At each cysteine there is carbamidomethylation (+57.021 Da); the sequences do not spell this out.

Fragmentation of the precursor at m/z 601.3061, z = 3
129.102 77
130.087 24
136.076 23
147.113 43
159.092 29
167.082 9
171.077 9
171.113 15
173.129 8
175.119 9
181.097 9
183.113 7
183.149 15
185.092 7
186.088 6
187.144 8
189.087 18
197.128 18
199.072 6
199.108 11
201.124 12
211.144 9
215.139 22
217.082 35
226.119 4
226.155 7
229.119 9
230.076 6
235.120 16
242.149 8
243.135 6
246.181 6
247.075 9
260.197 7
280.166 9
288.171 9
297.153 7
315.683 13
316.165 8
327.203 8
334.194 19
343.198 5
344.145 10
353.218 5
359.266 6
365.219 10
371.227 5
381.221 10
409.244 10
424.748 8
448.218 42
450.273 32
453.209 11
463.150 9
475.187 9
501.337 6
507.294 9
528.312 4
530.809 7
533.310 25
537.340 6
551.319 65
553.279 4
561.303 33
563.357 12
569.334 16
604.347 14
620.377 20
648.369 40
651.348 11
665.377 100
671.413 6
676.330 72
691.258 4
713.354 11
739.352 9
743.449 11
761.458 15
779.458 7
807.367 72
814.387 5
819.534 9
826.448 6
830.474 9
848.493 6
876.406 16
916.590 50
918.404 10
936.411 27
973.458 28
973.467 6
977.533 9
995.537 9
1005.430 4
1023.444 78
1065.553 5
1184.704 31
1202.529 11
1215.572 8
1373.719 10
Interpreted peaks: 147.11 y1, 448.22 y3, 561.30 y4, 676.33 y5, 807.37 y6, 936.41 y7, 1023.44 y8, 243.14 b2, 371.23 b3, 569.33 b5, 779.46 b7, 995.54 b9, 129.10 y1-H2O, 130.09 y1-NH3, 316.17 y2-NH3, 918.40 y7-H2O, 1005.43 y8-H2O, 1215.57 y10-H2O, 353.22 b3-H2O, 450.27 b4-H2O, 551.32 b5-H2O, 648.37 b6-H2O, 761.46 b7-H2O, 848.49 b8-H2O, 424.75 b8-H2O++, 977.53 b9-H2O, 215.14 a2, 171.11 PT-CO internal, 173.13 LS-CO internal, 181.10 PT-H2O internal, 183.11 LS-H2O internal, 183.15 PL-CO internal, 189.09 SE-CO internal, 199.07 SE-H2O internal, 199.11 PT internal, 201.12 LS internal, 211.14 PL internal, 217.08 SE internal, 226.16 KP internal, 229.12 DI internal, 247.08 MD internal, 327.20 KPT internal, 344.15 DID internal, 409.24 PTPL internal, 463.15 SEMD internal, 475.19 MDID internal, 159.09 imm. W
Leading candidate: ELKPTPLSEMDIDWK
Conf.: secure, 99%
Chemical formula: C81H128N18O26S
Calculated monoisotopic mass: 1800.8968 Da
Share of listed intensity explained: 59%
Bonds covered: 10 of 14
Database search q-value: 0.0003
Protein match: JmjC domain-containing protein (NEMVEDRAFT_v1g172835, A7SPF6)
Measured neutral mass: 1800.896 Da
Stretches of unproven order: E1-L2, P4-T5, P6-L7, D13-W14

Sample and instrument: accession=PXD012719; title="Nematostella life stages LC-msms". Taxon: Nematostella vectensis. The sample was digested using trypsin. The instrument was Q Exactive. Where isotope peaks gave a fragment's charge, it was converted to its singly charged m/z.